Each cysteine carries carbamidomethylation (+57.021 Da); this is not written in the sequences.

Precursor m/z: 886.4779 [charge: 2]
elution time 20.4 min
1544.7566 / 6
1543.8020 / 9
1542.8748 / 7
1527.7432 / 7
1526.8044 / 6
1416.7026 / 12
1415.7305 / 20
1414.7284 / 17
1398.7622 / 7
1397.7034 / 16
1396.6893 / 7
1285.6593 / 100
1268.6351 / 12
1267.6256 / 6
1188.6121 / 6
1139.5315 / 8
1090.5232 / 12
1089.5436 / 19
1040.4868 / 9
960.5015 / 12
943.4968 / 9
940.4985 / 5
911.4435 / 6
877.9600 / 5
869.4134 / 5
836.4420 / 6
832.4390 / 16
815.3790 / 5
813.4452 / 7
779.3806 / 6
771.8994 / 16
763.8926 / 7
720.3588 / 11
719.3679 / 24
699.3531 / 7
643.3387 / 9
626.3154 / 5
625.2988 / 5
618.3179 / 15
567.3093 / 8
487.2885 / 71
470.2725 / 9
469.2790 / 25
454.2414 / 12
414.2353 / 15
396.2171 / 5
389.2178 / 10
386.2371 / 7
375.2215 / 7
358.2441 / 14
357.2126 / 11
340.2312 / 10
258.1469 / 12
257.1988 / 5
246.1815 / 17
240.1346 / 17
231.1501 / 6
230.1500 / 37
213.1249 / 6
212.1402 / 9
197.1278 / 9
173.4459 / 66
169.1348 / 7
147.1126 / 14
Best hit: TKKEPVEQLTNEEVK
How sure: almost certain, 99%
Mods: none
Chemical formula: C76H130N20O28
Error: +2.8 ppm
Share of listed intensity explained: 69%
From protein: Uncharacterized protein (HMPREF0397_0092, D5RA57)
Residues: 231-245
Organism: Fusobacterium nucleatum
Order taken from the database: T1-K2, N11-E12
Marked peaks:
y1 147.11
internal PV-CO 169.13
internal PV 197.13
b2-H2O 212.14
b2-NH3 213.12
b2 230.15
internal KE-H2O 240.13
y2 246.18
internal KK 257.20
internal KE 258.15
b3-H2O 340.23
y3-H2O 357.21
b3 358.24
y3 375.22
internal KKE 386.24
b4-H2O 469.28
b4 487.29
b5-NH3 567.31
y5 618.32
y11^2 643.34
y12-NH3^2 699.35
y6 719.37
b13^2 763.89
y13^2 771.90
y7 832.44
precursor-NH3^2 877.96
b8 940.50
y8 960.50
y9 1089.54
y10 1188.61
y11-NH3 1268.64
y11 1285.66
y12-H2O 1396.69
b12 1397.70
y12 1414.73
y12 13C 1415.73

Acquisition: Species of origin: Fusobacterium nucleatum subsp. nucleatum ATCC 23726. The sample: strain: ATCC 23726. The protein sample was treated with trypsin for digestion. Mass spectrometer Orbitrap Fusion, fragmentation HCD.